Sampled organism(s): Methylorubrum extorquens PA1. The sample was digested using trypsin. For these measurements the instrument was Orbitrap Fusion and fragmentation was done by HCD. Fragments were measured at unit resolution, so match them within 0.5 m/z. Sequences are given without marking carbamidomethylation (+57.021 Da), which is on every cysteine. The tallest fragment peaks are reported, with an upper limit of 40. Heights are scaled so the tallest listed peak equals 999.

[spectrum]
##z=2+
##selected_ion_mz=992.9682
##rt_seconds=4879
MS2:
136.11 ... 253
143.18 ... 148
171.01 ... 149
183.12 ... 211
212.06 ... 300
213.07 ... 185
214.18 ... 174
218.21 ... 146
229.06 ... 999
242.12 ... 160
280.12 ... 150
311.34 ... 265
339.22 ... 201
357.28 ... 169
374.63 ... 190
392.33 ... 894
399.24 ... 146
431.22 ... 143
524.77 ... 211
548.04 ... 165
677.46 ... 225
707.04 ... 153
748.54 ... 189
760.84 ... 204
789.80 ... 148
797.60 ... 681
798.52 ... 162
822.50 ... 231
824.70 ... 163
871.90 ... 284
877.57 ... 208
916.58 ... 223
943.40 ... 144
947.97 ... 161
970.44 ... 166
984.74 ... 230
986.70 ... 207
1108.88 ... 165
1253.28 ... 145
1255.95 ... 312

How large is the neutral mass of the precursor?
Evaluating 2 × (m/z − 1.00728) gives 1983.922 Da.

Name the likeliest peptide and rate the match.
NNYPLQFACEATLNMAK (near certain)

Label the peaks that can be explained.
- 218.21: y(2)+
- 677.46: y(6)+
- 748.54: y(7)+
- 1255.95: y(11)+
- 797.60: y(14)++
- 229.06: b(2)+
- 392.33: b(3)+
- 212.06: b(2)-NH3+
- 877.57: b(7)+ or y(8)+
- 136.11: immonium Y